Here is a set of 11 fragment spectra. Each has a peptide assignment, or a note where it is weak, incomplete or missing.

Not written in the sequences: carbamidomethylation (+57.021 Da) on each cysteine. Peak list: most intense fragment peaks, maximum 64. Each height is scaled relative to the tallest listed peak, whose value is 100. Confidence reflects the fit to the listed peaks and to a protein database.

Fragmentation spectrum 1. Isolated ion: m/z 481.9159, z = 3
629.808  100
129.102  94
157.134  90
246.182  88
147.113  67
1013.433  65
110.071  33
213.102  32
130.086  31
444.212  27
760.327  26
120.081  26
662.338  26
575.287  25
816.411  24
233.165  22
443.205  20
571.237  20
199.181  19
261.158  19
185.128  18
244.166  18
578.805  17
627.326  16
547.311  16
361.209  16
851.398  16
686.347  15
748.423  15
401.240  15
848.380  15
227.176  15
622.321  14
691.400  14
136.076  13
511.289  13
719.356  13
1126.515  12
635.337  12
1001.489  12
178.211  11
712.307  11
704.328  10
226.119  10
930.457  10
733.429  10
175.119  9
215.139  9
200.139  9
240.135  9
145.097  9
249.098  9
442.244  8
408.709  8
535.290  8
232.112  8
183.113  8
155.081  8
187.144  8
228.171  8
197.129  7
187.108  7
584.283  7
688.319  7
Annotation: 147.113 = y(1), 246.182 = y(2), 361.209 = y(3), 547.311 = y(5), 662.338 = y(6), 185.128 = b(2), 129.102 = y(1)-H2O, 130.086 = y(1)-NH3, 228.171 = y(2)-H2O, 157.134 = a(2)
Call: ALKAN(+0.98)PWDSVDVK, probability 0.60; ALKANPWDSVDVK at M+1, probability 0.30
Deamidation and a 13C precursor both add about 1 Da.
Observed mass: 1442.726 Da

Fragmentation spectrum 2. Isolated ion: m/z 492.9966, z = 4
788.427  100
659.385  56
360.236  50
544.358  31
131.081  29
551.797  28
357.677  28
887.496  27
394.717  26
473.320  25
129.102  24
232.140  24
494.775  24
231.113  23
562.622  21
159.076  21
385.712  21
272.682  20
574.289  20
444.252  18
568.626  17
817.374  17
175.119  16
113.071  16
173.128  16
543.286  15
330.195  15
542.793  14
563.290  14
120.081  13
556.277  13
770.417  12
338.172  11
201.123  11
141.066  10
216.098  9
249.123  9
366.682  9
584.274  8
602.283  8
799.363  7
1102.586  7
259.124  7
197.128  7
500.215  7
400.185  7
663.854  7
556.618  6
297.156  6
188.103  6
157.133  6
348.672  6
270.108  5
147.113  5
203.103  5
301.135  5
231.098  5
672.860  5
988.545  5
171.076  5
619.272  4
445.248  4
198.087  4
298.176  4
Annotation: 175.119 = y(1), 232.140 = y(2), 360.236 = y(3), 473.320 = y(4), 544.358 = y(5), 272.682 = y(5)++, 659.385 = y(6), 330.195 = y(6)++, 788.427 = y(7), 394.717 = y(7)++, 887.496 = y(8), 444.252 = y(8)++, 988.545 = y(9), 494.775 = y(9)++, 1102.586 = y(10), 551.797 = y(10)++, 672.860 = y(12)++, 770.417 = y(7)-H2O, 385.712 = y(7)-H2O++, 542.793 = y(10)-H2O++, 543.286 = y(10)-NH3++, 663.854 = y(12)-H2O++, 173.128 = internal-TV-CO, 188.103 = internal-NT-CO, 198.087 = internal-NT-H2O, 201.123 = internal-TV, 203.103 = internal-TE-CO, 216.098 = internal-NT, 231.098 = internal-TE, 120.081 = imm(F)
Call: (+42.01)-GTEFM(+15.99)EINTVEDAIKGR at M+1, probability 0.90
Modifications: acetylation on the N-terminus and oxidation on M5
Molecular formula: C83H134N22O31S
Cleavages seen: 11 of 16
Observed mass: 1967.957 Da (M+1 peak)

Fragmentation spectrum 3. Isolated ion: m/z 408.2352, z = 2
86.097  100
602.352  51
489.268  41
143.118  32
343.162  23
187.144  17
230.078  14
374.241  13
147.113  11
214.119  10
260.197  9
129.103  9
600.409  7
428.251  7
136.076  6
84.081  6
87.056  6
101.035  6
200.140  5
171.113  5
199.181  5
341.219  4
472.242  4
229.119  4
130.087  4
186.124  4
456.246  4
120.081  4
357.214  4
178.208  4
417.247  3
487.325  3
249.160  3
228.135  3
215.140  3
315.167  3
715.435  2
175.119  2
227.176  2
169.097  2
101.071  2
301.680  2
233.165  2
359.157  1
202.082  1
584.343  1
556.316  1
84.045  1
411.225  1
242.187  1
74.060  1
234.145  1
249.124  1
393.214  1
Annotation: no ion series assigned
Call: unassigned
Observed mass: 814.456 Da

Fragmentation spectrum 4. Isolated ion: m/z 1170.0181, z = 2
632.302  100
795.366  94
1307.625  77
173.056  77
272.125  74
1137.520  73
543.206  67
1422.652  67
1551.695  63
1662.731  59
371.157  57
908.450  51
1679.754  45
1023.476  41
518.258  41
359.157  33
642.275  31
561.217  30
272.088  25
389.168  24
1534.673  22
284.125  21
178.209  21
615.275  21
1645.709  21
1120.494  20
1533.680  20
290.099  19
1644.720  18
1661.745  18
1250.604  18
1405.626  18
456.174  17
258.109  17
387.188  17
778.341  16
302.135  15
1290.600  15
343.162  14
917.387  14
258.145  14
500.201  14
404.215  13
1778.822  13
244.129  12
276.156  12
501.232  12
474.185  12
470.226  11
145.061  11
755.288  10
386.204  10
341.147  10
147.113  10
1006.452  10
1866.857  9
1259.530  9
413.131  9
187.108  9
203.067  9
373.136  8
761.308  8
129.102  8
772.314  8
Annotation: 147.113 = y(1), 276.156 = y(2), 404.215 = y(3), 518.258 = y(4), 632.302 = y(5), 795.366 = y(6), 908.450 = y(7), 1023.476 = y(8), 1137.520 = y(9), 1250.604 = y(10), 1307.625 = y(11), 1422.652 = y(12), 1551.695 = y(13), 1679.754 = y(14), 1778.822 = y(15), 129.102 = y(1)-H2O, 258.145 = y(2)-H2O, 386.204 = y(3)-H2O, 387.188 = y(3)-NH3, 501.232 = y(4)-NH3, 615.275 = y(5)-NH3, 778.341 = y(6)-NH3, 1006.452 = y(8)-NH3, 1120.494 = y(9)-NH3, 1290.600 = y(11)-NH3, 1405.626 = y(12)-NH3, 1533.680 = y(13)-H2O, 1534.673 = y(13)-NH3, 1661.745 = y(14)-H2O, 1662.731 = y(14)-NH3, 145.061 = internal-DG-CO, 173.056 = internal-DG, 187.108 = internal-VS, 203.067 = internal-SD, 258.109 = internal-QE, 272.088 = internal-SDS-H2O, 284.125 = internal-VSD-H2O, 290.099 = internal-SDS, 302.135 = internal-VSD, 343.162 = internal-LND, 373.136 = internal-QED, 389.168 = internal-VSDS
Call: (+42.01)-EVSDSVQEDGLNDLYNNQEK at M+1, probability 0.99
Modifications: acetylation on the N-terminus
Molecular formula: C96H148N26O42
Cleavages seen: 15 of 19
Observed mass: 2338.022 Da (M+1 peak)

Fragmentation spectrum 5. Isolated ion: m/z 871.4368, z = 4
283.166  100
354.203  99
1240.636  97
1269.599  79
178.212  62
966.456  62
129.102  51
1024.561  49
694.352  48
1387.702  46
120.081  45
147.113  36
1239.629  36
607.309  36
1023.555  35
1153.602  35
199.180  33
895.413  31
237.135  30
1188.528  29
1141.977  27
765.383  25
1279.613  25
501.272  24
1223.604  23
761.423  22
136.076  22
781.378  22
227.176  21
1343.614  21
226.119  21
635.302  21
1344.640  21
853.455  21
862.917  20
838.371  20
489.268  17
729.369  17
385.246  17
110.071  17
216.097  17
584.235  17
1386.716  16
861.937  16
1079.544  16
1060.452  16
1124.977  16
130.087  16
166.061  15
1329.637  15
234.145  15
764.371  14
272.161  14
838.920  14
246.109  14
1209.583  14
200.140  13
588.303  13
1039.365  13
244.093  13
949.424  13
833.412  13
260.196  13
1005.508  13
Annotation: no ion series assigned
Call: no reliable match
Observed mass: 3481.718 Da

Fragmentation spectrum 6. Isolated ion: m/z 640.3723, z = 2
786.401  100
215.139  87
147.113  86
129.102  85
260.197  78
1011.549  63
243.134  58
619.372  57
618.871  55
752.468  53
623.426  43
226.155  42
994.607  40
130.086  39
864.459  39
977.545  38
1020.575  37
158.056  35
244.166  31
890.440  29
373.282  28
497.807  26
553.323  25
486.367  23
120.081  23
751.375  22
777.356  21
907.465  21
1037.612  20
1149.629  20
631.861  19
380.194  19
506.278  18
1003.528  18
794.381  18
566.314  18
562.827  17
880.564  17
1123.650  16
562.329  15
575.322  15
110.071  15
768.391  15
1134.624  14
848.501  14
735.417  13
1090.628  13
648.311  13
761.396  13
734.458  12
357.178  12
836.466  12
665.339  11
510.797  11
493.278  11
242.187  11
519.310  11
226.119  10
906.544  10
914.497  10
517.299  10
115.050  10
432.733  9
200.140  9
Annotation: 147.113 = y(1), 260.197 = y(2), 373.282 = y(3), 486.367 = y(4), 623.426 = y(5), 752.468 = y(6), 880.564 = y(7), 994.607 = y(8), 497.807 = y(8)++, 1123.650 = y(9), 562.329 = y(9)++, 129.102 = y(1)-H2O, 130.086 = y(1)-NH3, 242.187 = y(2)-H2O, 734.458 = y(6)-H2O, 553.323 = y(9)-H2O++, 380.194 = internal-EHL, 493.278 = internal-EHLI, 110.071 = imm(H), 562.827 = y(9)++ M+1
Call: (+42.01)-IENKEHLILK at M+1, probability 0.85
Modifications: acetylation on the N-terminus
Molecular formula: C58H99N15O17
Cleavages seen: 9 of 9
Observed mass: 1278.730 Da (M+1 peak)

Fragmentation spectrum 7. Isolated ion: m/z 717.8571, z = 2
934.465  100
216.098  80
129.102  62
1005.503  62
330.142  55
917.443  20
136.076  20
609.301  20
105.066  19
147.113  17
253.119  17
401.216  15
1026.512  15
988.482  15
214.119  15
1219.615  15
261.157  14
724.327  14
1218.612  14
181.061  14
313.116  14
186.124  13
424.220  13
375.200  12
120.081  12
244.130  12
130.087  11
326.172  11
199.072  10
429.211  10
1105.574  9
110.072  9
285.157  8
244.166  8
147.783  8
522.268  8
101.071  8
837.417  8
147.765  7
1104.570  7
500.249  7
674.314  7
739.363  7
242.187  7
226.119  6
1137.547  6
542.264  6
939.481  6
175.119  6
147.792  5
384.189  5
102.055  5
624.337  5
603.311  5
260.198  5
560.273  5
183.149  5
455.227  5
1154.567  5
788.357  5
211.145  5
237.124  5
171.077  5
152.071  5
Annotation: 147.113 = y(1), 261.157 = y(2), 375.200 = y(3), 522.268 = y(4), 609.301 = y(5), 724.327 = y(6), 837.417 = y(7), 934.465 = y(8), 1005.503 = y(9), 1104.570 = y(10), 1218.612 = y(11), 216.098 = b(2), 330.142 = b(3), 429.211 = b(4), 500.249 = b(5), 129.102 = y(1)-H2O, 130.087 = y(1)-NH3, 244.130 = y(2)-NH3, 917.443 = y(8)-NH3, 988.482 = y(9)-NH3, 199.072 = b(2)-NH3, 313.116 = b(3)-NH3, 401.216 = a(4), 183.149 = internal-PL-CO, 186.124 = internal-NV-CO, 211.145 = internal-PL, 214.119 = internal-NV, 285.157 = internal-NVA, 326.172 = internal-PLN(+0.98), 560.273 = internal-PLN(+0.98)SF, 674.314 = internal-PLN(+0.98)SFN, 101.071 = imm(Q), 120.081 = imm(F), 1105.574 = y(10) M+1, 1219.615 = y(11) M+1
Call: SQNVAPLN(+0.98)SFNNK at M+1, probability 0.99
Modifications: deamidation on N8
Molecular formula: C61H96N18O22
Cleavages seen: 11 of 12
Observed mass: 1433.700 Da (M+1 peak)

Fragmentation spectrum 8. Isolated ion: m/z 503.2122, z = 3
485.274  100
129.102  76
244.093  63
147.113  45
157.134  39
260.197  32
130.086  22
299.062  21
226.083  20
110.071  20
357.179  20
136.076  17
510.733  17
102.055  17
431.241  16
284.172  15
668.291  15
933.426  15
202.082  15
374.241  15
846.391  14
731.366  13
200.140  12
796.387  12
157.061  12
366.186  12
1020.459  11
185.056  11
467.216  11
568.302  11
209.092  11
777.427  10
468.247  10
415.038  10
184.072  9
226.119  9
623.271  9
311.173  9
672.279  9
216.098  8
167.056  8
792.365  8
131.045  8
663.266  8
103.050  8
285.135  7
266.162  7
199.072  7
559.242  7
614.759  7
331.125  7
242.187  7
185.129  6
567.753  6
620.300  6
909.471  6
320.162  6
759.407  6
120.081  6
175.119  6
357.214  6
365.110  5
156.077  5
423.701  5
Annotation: 147.113 = y(1), 284.172 = y(2), 431.241 = y(3), 568.302 = y(4), 731.366 = y(5), 366.186 = y(5)++, 846.391 = y(6), 423.701 = y(6)++, 933.426 = y(7), 467.216 = y(7)++, 1020.459 = y(8), 510.733 = y(8)++, 567.753 = y(9)++, 244.093 = b(2), 129.102 = y(1)-H2O, 130.086 = y(1)-NH3, 266.162 = y(2)-H2O, 559.242 = y(9)-NH3++, 623.271 = y(10)-H2O++, 226.083 = b(2)-H2O, 102.055 = a(1), 216.098 = a(2), 331.125 = internal-ENS, 110.071 = imm(H), 120.081 = imm(F), 136.076 = imm(Y)
Call: (+42.01)-SNENSSDYHFHK at M+1, probability 0.98
Modifications: acetylation on the N-terminus
Molecular formula: C64H87N19O24
Cleavages seen: 10 of 11
Observed mass: 1506.615 Da (M+1 peak)

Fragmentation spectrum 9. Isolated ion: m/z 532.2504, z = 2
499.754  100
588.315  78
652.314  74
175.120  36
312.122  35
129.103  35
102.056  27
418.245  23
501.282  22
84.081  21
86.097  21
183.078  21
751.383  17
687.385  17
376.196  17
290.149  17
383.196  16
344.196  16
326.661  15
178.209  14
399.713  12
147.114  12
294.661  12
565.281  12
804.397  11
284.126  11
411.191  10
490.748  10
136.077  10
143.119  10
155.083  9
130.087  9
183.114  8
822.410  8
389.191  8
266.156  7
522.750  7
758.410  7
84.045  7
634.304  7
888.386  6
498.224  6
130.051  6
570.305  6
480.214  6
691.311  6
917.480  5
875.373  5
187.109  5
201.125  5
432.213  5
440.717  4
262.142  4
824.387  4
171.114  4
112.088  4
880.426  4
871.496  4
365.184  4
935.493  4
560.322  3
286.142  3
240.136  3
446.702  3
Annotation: 175.120 = y(1), 290.149 = y(2), 418.245 = y(3), 565.281 = y(4), 652.314 = y(5), 326.661 = y(5)++, 751.383 = y(6), 376.196 = y(6)++, 880.426 = y(7), 440.717 = y(7)++, 183.078 = b(2), 312.122 = b(3), 411.191 = b(4), 498.224 = b(5), 888.386 = b(8), 501.282 = y(4)-CH4SO, 588.315 = y(5)-CH4SO, 634.304 = y(5)-H2O, 294.661 = y(5)-CH4SO++, 687.385 = y(6)-CH4SO, 344.196 = y(6)-CH4SO++, 480.214 = b(5)-H2O, 824.387 = b(8)-CH4SO, 84.045 = a(1), 155.083 = a(2), 284.126 = a(3), 383.196 = a(4), 499.754 = prec-CH4SO++, 522.750 = prec-H2O++, 84.081 = imm(K-NH3), 102.056 = imm(E), 112.088 = imm(R-NH3)
Call: (-18.01)-EAEVSM(+15.99)KDR at M+1, probability 0.99
Modifications: cyclisation to pyroglutamate on the N-terminus and oxidation on M6
Molecular formula: C42H71N13O17S
Cleavages seen: 7 of 8
Observed mass: 1062.486 Da (M+1 peak)

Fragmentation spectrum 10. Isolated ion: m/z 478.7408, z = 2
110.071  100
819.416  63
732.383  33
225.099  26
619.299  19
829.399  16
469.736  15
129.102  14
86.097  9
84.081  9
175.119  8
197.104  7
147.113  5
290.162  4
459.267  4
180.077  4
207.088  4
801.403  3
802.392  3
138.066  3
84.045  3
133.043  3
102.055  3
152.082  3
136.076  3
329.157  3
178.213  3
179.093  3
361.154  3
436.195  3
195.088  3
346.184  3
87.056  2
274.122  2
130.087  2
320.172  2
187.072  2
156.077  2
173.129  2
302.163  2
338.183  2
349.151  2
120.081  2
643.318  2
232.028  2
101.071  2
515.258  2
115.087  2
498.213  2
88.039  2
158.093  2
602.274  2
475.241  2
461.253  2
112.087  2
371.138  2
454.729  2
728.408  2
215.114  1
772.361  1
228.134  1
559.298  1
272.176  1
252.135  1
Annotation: no ion series assigned
Call: no peptide assigned
Observed mass: 955.467 Da

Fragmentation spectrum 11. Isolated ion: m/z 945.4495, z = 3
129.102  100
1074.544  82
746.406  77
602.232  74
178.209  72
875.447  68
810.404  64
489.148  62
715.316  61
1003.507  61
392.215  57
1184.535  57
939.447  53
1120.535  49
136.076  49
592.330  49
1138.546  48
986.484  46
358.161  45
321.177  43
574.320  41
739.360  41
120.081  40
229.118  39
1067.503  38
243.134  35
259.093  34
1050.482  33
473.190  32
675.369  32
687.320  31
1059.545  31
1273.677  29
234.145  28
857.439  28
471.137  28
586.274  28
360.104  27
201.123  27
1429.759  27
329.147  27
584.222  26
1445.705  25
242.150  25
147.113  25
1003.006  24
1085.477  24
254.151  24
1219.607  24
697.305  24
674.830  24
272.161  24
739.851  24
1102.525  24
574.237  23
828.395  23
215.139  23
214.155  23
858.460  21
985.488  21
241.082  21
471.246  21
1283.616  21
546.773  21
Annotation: no ion series assigned
Call: not identified
Observed mass: 2833.327 Da

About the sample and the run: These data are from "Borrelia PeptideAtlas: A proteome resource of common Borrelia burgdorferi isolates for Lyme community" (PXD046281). Sample from Borreliella burgdorferi. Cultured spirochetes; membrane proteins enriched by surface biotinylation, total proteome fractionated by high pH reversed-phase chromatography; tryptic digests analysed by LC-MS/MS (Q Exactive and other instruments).